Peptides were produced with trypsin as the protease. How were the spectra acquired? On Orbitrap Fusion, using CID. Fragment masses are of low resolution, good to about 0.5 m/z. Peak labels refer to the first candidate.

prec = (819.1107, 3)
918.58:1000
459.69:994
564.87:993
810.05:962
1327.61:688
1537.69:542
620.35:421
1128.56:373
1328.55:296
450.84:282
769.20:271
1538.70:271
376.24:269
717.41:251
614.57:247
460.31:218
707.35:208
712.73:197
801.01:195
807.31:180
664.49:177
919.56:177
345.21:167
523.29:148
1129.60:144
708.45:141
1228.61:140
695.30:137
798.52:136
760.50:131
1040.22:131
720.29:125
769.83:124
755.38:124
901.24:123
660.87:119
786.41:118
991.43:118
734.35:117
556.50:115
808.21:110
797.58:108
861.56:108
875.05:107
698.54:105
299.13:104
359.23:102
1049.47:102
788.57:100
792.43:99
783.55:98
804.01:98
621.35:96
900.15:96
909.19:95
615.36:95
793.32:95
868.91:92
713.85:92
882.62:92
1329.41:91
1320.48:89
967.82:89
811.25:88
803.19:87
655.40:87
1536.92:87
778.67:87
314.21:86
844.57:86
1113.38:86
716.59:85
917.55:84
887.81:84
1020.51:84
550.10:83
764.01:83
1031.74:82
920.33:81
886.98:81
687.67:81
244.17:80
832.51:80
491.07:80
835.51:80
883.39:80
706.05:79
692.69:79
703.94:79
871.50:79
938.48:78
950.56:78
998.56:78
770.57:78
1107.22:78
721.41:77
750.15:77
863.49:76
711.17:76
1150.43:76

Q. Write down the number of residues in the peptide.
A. The peptide has 20 residues.

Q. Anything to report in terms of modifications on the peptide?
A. Yes. On the peptide: a TMT 6/10/11-plex tag on K20.

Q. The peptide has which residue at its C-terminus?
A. K, that is, lysine.

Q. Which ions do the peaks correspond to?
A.
mz,ion
359.23,y(1)-NH3
376.24,y(1)
459.69,y(6)++
523.29,y(2)
564.87,y(8)++
614.57,y(9)++ or b(11)++
620.35,y(3)
621.35,y(3) 13C
655.40,b(12)-H2O++
664.49,b(12)++
703.94,b(13)-H2O++
707.35,y(4)
712.73,b(13)++
734.35,b(7)
760.50,b(14)-H2O++
769.83,b(14)++
835.51,b(8)
861.56,y(13)++
875.05,b(16)++
918.58,y(6) or b(17)++
998.56,b(9)
1128.56,y(8)
1129.60,y(8) 13C
1228.61,b(11)
1327.61,b(12)
1328.55,b(12) 13C
1537.69,b(14)
1538.70,b(14) 13C

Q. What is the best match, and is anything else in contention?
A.
  GLHVVEVTYDDVPIPNSPFK(tmt) (0.90)

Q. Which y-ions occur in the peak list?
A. y1, y2, y3, y4, y6, y8 and y13.

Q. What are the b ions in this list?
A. b7, b8, b9, b11, b12, b13, b14 and b16.